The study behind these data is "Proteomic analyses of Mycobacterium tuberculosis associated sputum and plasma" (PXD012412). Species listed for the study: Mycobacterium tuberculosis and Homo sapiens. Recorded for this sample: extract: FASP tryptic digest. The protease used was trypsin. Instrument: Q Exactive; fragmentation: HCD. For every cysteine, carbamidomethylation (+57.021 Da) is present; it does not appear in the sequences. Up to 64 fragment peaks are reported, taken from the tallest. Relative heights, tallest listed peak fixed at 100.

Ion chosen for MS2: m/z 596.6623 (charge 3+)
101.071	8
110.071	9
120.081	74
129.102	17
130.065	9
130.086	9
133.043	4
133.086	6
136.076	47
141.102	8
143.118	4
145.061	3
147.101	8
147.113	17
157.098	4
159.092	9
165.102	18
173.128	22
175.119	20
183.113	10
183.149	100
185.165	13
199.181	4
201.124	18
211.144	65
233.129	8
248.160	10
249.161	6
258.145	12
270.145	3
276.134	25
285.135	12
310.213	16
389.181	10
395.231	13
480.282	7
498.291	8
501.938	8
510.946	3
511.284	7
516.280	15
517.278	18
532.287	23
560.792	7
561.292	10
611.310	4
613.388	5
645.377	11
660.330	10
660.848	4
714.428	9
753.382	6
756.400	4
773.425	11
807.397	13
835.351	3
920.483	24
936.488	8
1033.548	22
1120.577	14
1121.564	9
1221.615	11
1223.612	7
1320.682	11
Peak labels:
mz,ion
147.11,y_1 +K
248.16,y_2 +T
395.23,y_3 +F
532.29,y_4 +H
645.38,y_5 +I
773.43,y_6 +Q
936.49,y_7 +Y
1033.55,y_8 +P
517.28,y_8^2+
1120.58,y_9 +S
560.79,y_9^2+
1221.62,y_10 +T
611.31,y_10^2+
1320.68,y_11 +V
660.85,y_11^2+
510.95,y_13^3+ +PI
145.06,b_2 +SG
258.15,b_3 +I
129.10,y_1-H2O
130.09,y_1-NH3
756.40,y_6-NH3
310.21,internal-PIV
389.18,internal-PYQ
498.29,internal-PIVTS
101.07,imm(Q)
110.07,imm(H)
120.08,imm(F)
136.08,imm(Y)
561.29,y_9^2+ 13C
Candidate peptides:
1) SGIPIVTSPYQIHFTK - high
Error: +1.8 ppm
From protein: Complement C3 (C3, P01024)
Taxon: Homo sapiens
Neutral mass: 1786.965 Da
Stretches of unproven order: S1-G2, P4-I5